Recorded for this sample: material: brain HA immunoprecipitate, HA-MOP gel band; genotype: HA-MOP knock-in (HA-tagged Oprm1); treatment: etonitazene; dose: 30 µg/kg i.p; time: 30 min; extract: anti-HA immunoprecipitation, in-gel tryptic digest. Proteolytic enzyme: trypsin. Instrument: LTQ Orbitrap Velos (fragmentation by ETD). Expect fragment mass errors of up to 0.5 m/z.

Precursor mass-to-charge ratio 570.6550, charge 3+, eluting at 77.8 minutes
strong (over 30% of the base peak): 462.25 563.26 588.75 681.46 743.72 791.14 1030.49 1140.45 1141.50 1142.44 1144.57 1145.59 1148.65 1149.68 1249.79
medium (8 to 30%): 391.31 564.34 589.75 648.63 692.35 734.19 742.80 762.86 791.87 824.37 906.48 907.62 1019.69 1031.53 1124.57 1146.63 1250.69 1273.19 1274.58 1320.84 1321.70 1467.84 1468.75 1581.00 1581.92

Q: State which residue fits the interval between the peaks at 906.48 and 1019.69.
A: A difference of 113.21 is observed; it matches leucine or isoleucine (L/I), residue mass 113.08.

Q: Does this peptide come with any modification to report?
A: Yes, the following: oxidation on M13.

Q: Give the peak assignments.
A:
ion	m/z
z3 +M[+15.9949]LK	391.31
z4 +A	462.25
z5 +T	563.26
z6 +E	692.35
z9 +KPL	1030.49
z10 +N	1144.57
c6	681.46
c8 +KP	906.48
c9 +L	1019.69
c10 +E	1148.65
c11 +T	1249.79
c12 +A	1320.84
z13++ or c13++	734.19
z14++ or c14++	791.14
c13 or z13	1467.84
c14 or z14	1581.00

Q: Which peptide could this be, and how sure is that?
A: LLPPENKPLETAM[+15.9949]LK
Est. probability: 0.99
Runners-up: nothing close

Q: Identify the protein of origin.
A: Breast cancer anti-estrogen resistance protein 3 homolog (Bcar3, Q9QZK2), residues 519 to 533.